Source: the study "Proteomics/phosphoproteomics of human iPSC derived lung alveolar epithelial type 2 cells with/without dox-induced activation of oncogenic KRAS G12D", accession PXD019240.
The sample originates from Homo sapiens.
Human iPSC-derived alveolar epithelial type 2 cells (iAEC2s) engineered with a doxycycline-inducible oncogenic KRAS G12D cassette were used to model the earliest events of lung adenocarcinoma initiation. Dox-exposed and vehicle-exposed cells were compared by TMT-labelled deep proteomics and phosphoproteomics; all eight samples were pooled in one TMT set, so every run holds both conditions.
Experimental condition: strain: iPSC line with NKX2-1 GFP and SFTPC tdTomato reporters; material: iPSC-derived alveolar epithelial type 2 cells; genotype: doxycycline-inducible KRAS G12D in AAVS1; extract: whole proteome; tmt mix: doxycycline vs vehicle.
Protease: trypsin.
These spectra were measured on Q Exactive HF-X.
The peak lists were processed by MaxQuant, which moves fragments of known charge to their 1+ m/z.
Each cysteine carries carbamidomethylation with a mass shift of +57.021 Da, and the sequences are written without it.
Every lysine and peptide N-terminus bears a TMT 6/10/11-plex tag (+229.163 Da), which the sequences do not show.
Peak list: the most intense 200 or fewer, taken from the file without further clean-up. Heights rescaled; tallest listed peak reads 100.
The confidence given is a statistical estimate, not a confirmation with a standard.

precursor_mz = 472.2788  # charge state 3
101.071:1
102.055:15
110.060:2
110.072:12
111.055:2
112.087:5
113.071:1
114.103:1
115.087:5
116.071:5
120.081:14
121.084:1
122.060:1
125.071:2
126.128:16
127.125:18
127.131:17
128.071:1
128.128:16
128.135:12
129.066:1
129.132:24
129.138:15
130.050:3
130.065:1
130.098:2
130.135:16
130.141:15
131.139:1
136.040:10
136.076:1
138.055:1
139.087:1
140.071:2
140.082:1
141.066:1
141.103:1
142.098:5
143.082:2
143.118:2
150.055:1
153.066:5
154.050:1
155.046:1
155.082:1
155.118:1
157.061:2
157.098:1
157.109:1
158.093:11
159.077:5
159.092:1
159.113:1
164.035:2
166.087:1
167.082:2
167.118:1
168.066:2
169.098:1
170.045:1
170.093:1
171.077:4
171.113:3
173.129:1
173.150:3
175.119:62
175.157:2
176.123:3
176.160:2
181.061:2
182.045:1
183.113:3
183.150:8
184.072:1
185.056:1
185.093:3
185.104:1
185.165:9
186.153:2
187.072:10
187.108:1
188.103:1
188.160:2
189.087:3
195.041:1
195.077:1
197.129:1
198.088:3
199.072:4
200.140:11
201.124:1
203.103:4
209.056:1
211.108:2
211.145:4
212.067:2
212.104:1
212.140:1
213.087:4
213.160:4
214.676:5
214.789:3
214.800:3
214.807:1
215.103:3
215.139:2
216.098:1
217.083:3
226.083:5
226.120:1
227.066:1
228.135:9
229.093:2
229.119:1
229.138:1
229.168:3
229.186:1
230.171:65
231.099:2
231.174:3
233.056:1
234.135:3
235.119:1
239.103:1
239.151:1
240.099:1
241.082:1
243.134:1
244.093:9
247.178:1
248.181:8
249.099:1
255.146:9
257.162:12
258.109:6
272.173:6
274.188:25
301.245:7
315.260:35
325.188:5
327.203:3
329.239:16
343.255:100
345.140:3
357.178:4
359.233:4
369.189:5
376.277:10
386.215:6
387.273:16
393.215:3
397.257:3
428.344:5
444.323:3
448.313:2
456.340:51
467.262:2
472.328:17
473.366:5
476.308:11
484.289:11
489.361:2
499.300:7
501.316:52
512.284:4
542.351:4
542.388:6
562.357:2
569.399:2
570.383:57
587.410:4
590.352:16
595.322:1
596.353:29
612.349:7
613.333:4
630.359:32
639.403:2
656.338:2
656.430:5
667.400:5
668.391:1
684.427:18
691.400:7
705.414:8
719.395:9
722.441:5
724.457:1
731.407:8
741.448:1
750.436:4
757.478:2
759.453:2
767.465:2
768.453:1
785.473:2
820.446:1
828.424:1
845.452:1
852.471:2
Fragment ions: 343.255 = b1, 230.171 = whole tag, 175.119 = y1, 570.383 = b3, 501.316 = y4, 456.340 = b2, 315.260 = a1, 630.359 = y5, 274.188 = y2, 129.132 = tag reporter, 684.427 = b4, 127.125 = tag reporter, 127.131 = tag reporter, 128.128 = tag reporter, 126.128 = tag reporter, 130.135 = tag reporter, 387.273 = y3, 102.055 = E immonium, 130.141 = tag reporter, 129.138 = tag reporter, 257.162 = y2-NH3, 128.135 = tag reporter, 484.289 = y4-NH3, 200.140 = internal IN-CO, 158.093 = y1-NH3, 185.165 = internal LV-CO, 228.135 = internal IN, 244.093 = internal EN, 731.407 = y6, 612.349 = y5-H2O, 542.388 = a3, 667.400 = b4-NH3, 656.430 = a4, 226.083 = internal EN-H2O, 112.087 = R-NH3 immonium, 428.344 = a2, 213.160 = internal LV, 203.103 = internal TE-CO, 613.333 = y5-NH3, 357.178 = internal ENL, 213.087 = internal TE-H2O, 345.140 = internal NTE, 231.174 = whole tag iso1, 327.203 = internal NLV, 176.123 = y1 iso1, 198.088 = internal NT-H2O, 231.099 = internal TE, 767.465 = b5-H2O, 757.478 = a5, 229.093 = internal NN, 785.473 = b5, 216.098 = internal NT, 157.109 = y1-H2O, 188.103 = internal NT-CO, 845.452 = y7, 768.453 = b5-NH3, 828.424 = y7-NH3, 229.138 = internal IN iso1, 131.139 = tag reporter
Ranked matches:
1) IINNTENLVR (prob. 99%)
Modified residues: only the fixed ones
Formula: C58[13C]4H108N17[15N]O19
Mass error: +0.2 ppm
Share of listed intensity explained: 64%
Protein: Phosphoserine aminotransferase (PSAT1, Q9Y617)
Position in protein: 52-61
Taxon: Homo sapiens
Neutral mass: 1413.815 Da
Order not shown by the fragments: none